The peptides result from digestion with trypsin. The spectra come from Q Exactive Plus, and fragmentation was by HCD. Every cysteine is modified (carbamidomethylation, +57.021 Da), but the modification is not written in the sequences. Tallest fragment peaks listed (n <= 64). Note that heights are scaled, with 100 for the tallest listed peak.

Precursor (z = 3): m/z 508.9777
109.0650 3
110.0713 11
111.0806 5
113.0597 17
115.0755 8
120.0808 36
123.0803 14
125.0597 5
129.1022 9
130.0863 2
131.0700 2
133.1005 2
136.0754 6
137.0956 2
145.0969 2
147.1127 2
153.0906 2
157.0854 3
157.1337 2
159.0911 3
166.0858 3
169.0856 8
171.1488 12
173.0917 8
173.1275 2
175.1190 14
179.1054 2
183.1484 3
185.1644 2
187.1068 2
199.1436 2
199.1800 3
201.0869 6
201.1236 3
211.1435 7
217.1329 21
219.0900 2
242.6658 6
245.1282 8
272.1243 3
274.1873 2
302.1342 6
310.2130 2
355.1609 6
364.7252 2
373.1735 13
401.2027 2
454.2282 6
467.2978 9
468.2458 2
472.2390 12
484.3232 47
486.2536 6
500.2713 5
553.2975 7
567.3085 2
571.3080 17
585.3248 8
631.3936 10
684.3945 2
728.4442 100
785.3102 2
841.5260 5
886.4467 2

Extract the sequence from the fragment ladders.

The precursor is at m/z 508.9777, its charge is 3+, and its neutral mass is 1523.911 Da.

y ions read from the C-terminal end; the starting point is water plus a proton (19.018):
y1 175.1190: +156.1012 = R
y2 274.1873: +99.0683 = V
y4 484.3232: +210.1359 = maybe L/I + P; order not shown
y5 631.3936: +147.0704 = F
y6 728.4442: +97.0506 = P
y7 841.5260: +113.0818 = L/I
Final y -> MH+: 683.39 = an open gap

b-ion ladder, read starting at the N-terminus, from a single proton (1.007):
b2 199.1436: +198.1363 = possibly V + V
b(n) 500.2713: +301.1277 = an open gap
b(n) 571.3080: +71.0367 = A
b(n) 684.3945: +113.0865 = L/I

These steps get as far as [198.1363 Da][301.1277 Da]ALLPF[210.1359 Da]VR, leaving the gaps open. Leu and Ile weigh the same, so both are written L.

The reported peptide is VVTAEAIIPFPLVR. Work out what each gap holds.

- VV: calculated 198.137, observed 198.1363
- TAE: calculated 301.127, observed 301.1277
- PL: calculated 210.137, observed 210.1359
The peptide's calculated mass is 1523.908 Da.

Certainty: 0.99
Marked peaks:
y6	728.4442
y4	484.3232
imm. F	120.0808
internal PF-28	217.1329
b6	571.3080
y1	175.1190
internal TAEA	373.1735
a2	171.1488
y5	631.3936
y4-17	467.2978
internal PF	245.1282
internal TA	173.0917
internal IP	211.1435
b6-18	553.2975
internal TAE	302.1342
internal AE	201.0869
y4^2+	242.6658
y7	841.5260
b5	500.2713
internal VT	201.1236
internal AEA	272.1243
internal IP-28	183.1484
b2	199.1436
y6^2+	364.7252
internal PLV	310.2130
y2	274.1873
internal TA-28	145.0969
internal VT-28	173.1275
internal VTAE	401.2027
b7	684.3945